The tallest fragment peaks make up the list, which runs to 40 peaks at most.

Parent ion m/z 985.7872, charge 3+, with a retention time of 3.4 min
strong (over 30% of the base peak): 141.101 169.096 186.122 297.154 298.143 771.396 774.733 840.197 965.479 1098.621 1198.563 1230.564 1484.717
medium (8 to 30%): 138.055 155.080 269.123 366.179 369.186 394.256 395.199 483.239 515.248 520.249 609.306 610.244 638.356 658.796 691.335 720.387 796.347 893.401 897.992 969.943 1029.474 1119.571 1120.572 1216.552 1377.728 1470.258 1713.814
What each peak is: b_3 = 298.143, y_9++ = 515.248, b_7 = 691.335, y_9-CH4SO = 965.479, y_9 = 1029.474, y_16-CH4SO = 1484.717
Potential peptides:
  [+42.0106]-SAPAQPPAEGTEGTAPGGGPPGPPPNM[+15.9949]TSNR - 0.60
Neutral mass: 2954.340 Da

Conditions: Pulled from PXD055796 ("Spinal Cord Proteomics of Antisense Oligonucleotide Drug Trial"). The analysed material came from Homo sapiens. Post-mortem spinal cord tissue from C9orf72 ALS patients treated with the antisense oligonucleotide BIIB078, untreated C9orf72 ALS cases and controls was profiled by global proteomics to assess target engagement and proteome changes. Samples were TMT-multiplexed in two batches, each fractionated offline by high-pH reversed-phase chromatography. Cleaved with trypsin. These are HCD spectra acquired on Orbitrap Astral.